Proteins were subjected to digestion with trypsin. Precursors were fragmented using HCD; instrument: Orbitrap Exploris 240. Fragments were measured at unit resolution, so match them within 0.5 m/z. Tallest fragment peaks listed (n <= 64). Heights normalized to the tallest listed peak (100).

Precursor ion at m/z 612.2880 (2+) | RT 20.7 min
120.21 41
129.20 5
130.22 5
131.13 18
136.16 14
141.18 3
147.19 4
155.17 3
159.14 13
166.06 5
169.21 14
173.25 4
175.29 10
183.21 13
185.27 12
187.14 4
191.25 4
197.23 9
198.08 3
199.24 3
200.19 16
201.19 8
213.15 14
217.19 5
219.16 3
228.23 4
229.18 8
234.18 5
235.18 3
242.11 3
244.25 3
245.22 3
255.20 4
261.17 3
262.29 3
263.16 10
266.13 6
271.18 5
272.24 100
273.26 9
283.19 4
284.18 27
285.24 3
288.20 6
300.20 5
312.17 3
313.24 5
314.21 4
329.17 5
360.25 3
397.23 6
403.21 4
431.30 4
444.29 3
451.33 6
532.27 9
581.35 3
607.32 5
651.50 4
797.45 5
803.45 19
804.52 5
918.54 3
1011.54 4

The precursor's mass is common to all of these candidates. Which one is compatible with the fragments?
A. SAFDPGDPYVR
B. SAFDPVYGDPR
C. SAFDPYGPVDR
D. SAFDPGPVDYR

SAFDPVYGDPR, choice B.

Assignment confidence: 0.99
Peak labels:
175.29  y1
272.24  y2
444.29  y4
607.32  y5
803.45  y7
918.54  y8
159.14  b2
255.20  y2-NH3
141.18  b2-H2O
288.20  b3-H2O
403.21  b4-H2O
131.13  a2
120.21  imm(F)
136.16  imm(Y)
804.52  y7 isotope